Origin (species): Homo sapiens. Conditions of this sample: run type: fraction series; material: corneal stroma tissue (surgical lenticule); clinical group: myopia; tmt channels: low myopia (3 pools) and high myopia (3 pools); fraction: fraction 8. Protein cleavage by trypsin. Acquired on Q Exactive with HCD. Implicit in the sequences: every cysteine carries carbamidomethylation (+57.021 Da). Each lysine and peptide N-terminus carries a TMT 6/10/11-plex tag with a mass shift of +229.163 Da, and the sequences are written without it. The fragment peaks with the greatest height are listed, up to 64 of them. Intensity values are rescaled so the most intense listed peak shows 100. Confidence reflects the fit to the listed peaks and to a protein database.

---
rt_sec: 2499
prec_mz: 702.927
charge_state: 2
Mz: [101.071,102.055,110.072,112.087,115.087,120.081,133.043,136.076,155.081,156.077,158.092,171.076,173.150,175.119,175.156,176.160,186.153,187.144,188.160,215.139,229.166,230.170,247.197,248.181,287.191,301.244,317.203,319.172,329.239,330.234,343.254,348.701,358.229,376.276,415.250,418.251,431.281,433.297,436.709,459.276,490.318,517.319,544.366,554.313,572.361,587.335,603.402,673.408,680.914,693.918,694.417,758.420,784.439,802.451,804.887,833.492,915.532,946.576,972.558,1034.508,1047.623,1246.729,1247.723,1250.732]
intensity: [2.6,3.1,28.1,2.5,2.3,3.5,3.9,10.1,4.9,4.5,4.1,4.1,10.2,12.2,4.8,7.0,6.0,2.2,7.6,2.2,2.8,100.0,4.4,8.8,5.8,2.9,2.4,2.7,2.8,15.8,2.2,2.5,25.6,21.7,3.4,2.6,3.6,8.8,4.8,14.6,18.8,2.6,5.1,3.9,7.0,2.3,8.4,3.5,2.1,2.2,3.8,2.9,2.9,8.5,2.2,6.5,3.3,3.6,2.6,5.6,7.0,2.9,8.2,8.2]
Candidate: QTLETLGGK, near certain, 98%
Calculated monoisotopic mass: 1403.8390 Da; Protein: Transforming growth factor-beta-induced protein ig-h3 (TGFBI, Q15582); Species: Homo sapiens; Measured neutral mass: 1403.839 Da; Order not shown by the fragments: E4-T5
Assignments: 101.071 immonium Q, 102.055 immonium E, 230.170 intact tag, 330.234 a1, 358.229 b1, 376.276 y1, 431.281 a2, 433.297 y2, 459.276 b2, 490.318 y3, 544.366 a3, 572.361 b3, 603.402 y4, 693.918 prec-H2O^2, 694.417 prec-NH3^2, 784.439 b5-H2O, 802.451 b5, 833.492 y6, 915.532 b6, 946.576 y7, 972.558 b7, 1047.623 y8